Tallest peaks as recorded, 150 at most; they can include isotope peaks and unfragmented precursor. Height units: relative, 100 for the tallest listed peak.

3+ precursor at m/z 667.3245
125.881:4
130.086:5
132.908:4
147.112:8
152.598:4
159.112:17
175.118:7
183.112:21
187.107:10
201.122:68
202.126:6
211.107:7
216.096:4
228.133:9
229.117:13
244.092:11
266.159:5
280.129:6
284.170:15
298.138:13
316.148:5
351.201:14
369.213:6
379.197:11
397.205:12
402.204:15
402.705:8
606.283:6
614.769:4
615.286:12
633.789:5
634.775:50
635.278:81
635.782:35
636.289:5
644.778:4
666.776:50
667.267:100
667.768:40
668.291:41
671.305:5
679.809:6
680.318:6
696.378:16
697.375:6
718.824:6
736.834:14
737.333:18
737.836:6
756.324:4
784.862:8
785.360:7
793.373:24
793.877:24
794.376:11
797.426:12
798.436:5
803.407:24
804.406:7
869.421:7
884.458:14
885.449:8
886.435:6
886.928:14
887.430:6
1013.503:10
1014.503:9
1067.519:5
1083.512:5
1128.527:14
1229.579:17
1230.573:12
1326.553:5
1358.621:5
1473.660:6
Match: EVSVINETDESTGNQIHK (very strong)
Modifications: none | Molecular formula: C82H134N24O34 | Calculated mass: 1998.9494 Da | Precursor mass error: +1.1 ppm | Explained intensity: 43% | Bond coverage: 13 of 17 | Source protein: ATP synthase mitochondrial F1 complex assembly factor 2 (CELE_Y116A8C.27, Q9U2U3) | Position in protein: 29-46
Fragment matches:
147.112  y1
284.170  y2
696.378  y6
797.426  y7
884.458  y8
1013.503  y9
1128.527  y10
1229.579  y11
615.286  y11²⁺
1358.621  y12
679.809  y12²⁺
736.834  y13²⁺
793.373  y14²⁺
886.435  y16²⁺
229.117  b2
316.148  b3
130.086  y1-NH3
266.159  y2-H2O
606.283  y11-H2O²⁺
671.305  y12-NH3²⁺
784.862  y14-NH3²⁺
211.107  b2-H2O
298.138  b3-H2O
397.205  b4-H2O
201.122  a2
159.112  int(VS-CO)
187.107  int(VS)
216.096  int(NE-CO)
228.133  int(IN)
244.092  int(NE)
202.126  a2+i
737.333  y13²⁺+i
737.836  y13²⁺+2i
785.360  y14-NH3²⁺+i
793.877  y14²⁺+i
794.376  y14²⁺+2i
798.436  y7+i
1014.503  y9+i
1230.573  y11+i

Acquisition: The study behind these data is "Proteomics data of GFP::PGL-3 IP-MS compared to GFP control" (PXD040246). Biological source: Caenorhabditis elegans. Experimental condition: material: embryos; treatment: heat stress (26 °C); extract: GFP-Trap immunoprecipitation. Proteins were digested with trypsin. Instrument: Orbitrap Exploris 480; fragmentation: HCD.